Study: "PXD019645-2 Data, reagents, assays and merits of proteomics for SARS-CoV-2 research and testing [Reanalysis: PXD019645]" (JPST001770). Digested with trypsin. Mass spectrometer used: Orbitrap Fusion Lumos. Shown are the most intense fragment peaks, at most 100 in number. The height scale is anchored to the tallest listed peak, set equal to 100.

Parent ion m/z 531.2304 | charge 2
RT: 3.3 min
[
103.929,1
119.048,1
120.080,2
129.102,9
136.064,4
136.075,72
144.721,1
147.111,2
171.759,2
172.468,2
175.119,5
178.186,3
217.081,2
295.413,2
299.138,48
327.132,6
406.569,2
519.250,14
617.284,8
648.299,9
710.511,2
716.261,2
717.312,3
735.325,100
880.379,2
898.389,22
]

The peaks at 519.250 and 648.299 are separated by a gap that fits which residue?
Gap 129.049: glutamate (E), residue mass 129.043.

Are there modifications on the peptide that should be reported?
No.

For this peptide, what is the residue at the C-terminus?
Arginine [R].

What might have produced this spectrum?
YYSESQER
How sure: almost certain

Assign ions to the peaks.
y1 175.119
y4 519.250
y5 648.299
y6 735.325
y7 898.389
b2 327.132
y6-H2O 717.312
y7-H2O 880.379
a2 299.138
int. SE 217.081
immonium Y 136.075

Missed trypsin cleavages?
There are none.

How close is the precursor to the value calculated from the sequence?
We calculate m/z 531.2304, so the error is +0.1 ppm.

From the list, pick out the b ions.
b2.

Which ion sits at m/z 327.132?
m/z 327.132 is identified as b2, representing the first 2 residues (YY), charge 1+.